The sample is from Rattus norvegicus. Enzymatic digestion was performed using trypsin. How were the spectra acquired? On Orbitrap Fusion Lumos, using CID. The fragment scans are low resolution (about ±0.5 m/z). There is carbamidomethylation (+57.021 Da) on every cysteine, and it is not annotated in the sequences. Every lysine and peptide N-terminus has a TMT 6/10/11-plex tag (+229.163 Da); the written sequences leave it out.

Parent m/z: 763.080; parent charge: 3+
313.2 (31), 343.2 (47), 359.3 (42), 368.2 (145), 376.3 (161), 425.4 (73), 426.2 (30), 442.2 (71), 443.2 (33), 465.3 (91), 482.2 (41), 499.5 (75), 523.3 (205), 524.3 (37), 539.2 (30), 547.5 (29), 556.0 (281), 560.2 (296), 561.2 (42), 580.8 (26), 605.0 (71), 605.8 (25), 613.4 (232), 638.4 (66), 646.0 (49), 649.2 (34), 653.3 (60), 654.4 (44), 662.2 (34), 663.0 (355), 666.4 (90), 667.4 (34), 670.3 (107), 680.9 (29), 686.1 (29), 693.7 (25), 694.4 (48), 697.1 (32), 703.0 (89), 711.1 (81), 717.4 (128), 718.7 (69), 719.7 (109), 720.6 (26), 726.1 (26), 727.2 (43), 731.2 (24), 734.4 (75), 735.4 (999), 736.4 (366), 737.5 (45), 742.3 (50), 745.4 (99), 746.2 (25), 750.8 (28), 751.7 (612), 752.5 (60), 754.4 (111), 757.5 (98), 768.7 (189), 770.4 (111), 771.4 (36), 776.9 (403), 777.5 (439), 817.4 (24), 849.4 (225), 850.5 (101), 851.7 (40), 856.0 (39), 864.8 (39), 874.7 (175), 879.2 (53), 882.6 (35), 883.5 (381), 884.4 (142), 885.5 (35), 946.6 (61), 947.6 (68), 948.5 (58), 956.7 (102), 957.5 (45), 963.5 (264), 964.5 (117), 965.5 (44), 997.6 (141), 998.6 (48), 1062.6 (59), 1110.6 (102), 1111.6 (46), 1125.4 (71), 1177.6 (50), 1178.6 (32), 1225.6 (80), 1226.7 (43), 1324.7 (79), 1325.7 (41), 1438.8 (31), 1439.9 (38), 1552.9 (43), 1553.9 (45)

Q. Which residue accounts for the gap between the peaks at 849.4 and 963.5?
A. Observed 114.1, residue mass 114.0, matched to asparagine (N).

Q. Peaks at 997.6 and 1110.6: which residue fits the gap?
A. That is a gap of 113.0, so it matches leucine or isoleucine (L/I) (residue mass 113.1).

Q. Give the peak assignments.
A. y4^2 at 368.2; y1 at 376.3; y6^2 at 482.2; y2 at 523.3; y2 13C at 524.3; b8^2 at 556.0; b3 at 560.2; b3 13C at 561.2; b9^2 at 613.4; y3 at 638.4; y9^2 at 646.0; b10^2 at 663.0; y10^2 at 703.0; b11-H2O^2 at 711.1; y4-H2O at 717.4; b11^2 at 719.7; y4 at 735.4; y4 13C at 736.4; b5 at 770.4; b5 13C at 771.4; b12^2 at 776.9; y5 at 849.4; y5 13C at 850.5; b6 at 883.5; b6 13C at 884.4; b15^2 at 956.7; y6 at 963.5; y6 13C at 964.5; b7 at 997.6; b7 13C at 998.6; y7 at 1062.6; b8 at 1110.6; b8 13C at 1111.6; y8 at 1177.6; y8 13C at 1178.6; b9 at 1225.6; b9 13C at 1226.7; b10 at 1324.7; b10 13C at 1325.7; b11 at 1438.8; b12 at 1552.9; b12 13C at 1553.9

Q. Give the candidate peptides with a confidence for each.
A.
#1 NSEPLINLDVNNPDFK	high, 99%